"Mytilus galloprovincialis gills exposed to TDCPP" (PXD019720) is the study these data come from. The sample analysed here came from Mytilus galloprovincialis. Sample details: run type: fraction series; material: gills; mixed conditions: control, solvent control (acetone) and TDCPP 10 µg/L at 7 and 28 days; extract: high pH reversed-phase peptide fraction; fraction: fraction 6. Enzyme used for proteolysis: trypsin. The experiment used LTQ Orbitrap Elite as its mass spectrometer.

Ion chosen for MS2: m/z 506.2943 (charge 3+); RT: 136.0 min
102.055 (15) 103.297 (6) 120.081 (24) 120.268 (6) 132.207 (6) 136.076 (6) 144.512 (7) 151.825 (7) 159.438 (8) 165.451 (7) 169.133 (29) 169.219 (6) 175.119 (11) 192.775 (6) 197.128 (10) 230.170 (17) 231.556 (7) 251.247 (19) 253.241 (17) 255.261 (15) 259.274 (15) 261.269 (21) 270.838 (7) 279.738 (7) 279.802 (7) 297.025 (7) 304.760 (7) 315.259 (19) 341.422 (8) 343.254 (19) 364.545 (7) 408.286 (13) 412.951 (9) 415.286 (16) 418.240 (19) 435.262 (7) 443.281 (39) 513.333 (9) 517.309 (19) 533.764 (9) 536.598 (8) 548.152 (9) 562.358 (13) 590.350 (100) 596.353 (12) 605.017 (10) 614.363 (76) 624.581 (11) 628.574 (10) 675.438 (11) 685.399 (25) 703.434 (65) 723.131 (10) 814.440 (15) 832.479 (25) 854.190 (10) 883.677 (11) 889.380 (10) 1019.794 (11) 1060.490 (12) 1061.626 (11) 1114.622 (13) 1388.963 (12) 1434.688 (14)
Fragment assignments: 175.119 [y1 +R], 418.240 [y4 +VGS], 517.309 [y5 +V], 614.363 [y6 +P], 685.399 [y7 +A], 814.440 [y8 +E], 443.281 [b3 +(tmt)-GGV], 590.350 [b4 +F], 703.434 [b5 +L], 832.479 [b6 +E], 596.353 [y6-18], 415.286 [a3], 562.358 [a4], 675.438 [a5], 169.133 [internal PV-28], 197.128 [internal PV], 102.055 [Imm-E], 120.081 [Imm-F], 230.170 [whole tag]
Candidate: (tmt)-GGVFLEAPVVGSR
Reliability: almost certain
PTMs: a TMT 6/10/11-plex tag on the N-terminus
Precursor mass error: -0.1 ppm
Intensity explained: 54%
Bond coverage: 8 of 12
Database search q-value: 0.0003
Observed mass: 1515.861 Da
Residues whose order the peaks leave open: G1-V3, V10-S12